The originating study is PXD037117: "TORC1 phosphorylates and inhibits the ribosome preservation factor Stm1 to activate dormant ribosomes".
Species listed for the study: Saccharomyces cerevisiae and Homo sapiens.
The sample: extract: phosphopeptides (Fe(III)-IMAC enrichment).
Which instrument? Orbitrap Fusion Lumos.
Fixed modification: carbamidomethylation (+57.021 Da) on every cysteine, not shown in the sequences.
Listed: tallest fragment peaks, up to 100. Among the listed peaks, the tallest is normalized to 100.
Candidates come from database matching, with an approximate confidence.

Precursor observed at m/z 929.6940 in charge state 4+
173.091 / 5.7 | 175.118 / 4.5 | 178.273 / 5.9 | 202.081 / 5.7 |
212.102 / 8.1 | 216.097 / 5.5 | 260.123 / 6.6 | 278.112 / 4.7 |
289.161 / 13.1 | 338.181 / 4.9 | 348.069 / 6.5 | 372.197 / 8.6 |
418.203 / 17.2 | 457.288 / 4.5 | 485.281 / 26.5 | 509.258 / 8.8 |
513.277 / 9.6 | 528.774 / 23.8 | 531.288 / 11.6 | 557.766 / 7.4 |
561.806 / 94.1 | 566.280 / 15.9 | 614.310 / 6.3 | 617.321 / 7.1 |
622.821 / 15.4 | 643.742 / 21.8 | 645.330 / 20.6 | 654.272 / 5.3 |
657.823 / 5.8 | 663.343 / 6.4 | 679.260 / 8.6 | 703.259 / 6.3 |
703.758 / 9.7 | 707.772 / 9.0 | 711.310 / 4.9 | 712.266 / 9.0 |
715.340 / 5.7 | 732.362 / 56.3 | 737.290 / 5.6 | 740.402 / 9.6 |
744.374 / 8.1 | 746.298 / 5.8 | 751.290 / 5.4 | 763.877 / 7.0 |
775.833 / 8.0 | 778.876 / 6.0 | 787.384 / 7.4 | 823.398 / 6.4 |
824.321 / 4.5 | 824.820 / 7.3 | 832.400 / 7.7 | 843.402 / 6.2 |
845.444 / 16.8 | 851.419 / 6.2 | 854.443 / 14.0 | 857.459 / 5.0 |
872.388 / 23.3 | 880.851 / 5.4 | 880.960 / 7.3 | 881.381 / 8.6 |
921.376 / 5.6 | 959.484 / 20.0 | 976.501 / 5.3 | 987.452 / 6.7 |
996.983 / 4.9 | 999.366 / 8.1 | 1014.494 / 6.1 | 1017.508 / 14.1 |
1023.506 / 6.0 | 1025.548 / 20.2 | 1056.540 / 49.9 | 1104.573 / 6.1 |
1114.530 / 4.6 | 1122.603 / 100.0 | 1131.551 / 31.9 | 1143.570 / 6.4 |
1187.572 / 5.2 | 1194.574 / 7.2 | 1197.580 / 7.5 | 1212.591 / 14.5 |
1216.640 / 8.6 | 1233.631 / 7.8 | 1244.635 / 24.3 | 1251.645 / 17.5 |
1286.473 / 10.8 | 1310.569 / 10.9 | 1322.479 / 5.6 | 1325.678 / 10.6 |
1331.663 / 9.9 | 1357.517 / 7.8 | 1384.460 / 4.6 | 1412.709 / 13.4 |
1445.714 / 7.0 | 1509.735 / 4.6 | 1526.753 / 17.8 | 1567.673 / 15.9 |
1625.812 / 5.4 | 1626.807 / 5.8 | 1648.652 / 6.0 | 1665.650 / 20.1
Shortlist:
1) TNRIPSANYNISNQQSGFVNSIS[Phospho]SPNLSNLENR (prob. 65%)
2) TNRIPSANYNISNQQSGFVNSISS[Phospho]PNLSNLENR (prob. 30%)
The doubt is over which residue is modified.
Measured neutral mass: 3714.747 Da
Marked peaks (best match): 175.118 = y1+, 202.081 = int. SN, 212.102 = int. PN, 216.097 = b2+, 278.112 = int. NY, 289.161 = y2+, 372.197 = b3+, 418.203 = y3+, 457.288 = a4+, 485.281 = b4+, 509.258 = b9++, 513.277 = y4-H2O+, 528.774 = y9++, 531.288 = y4+, 557.766 = b10-NH3++, 566.280 = b10++, 614.310 = b11-NH3++, 622.821 = b11++, 645.330 = y5+, 657.823 = b12-NH3++, 663.343 = y12-H3PO4++, 715.340 = y6-NH3+, 732.362 = y6+, 740.402 = b7+, 763.877 = y14-H3PO4++, 778.876 = b14-NH3++, 787.384 = b14++, 845.444 = y7+, 851.419 = b15++, 854.443 = b8+, 959.484 = y8+, 996.983 = b18++, 1017.508 = b9+, 1056.540 = y9+, 1114.530 = b10-NH3+, 1131.551 = b10+, 1143.570 = y10+, 1187.572 = y22-H3PO4++, 1194.574 = b22-H2O++, 1212.591 = y11-H3PO4+, 1216.640 = a11+, 1244.635 = b11+, 1310.569 = y11+, 1325.678 = y12-H3PO4+, 1331.663 = b12+, 1412.709 = y13-H3PO4+, 1445.714 = b13+, 1526.753 = y14-H3PO4+, 1625.812 = y15-H3PO4+, 1626.807 = y15-H3PO4+ isotope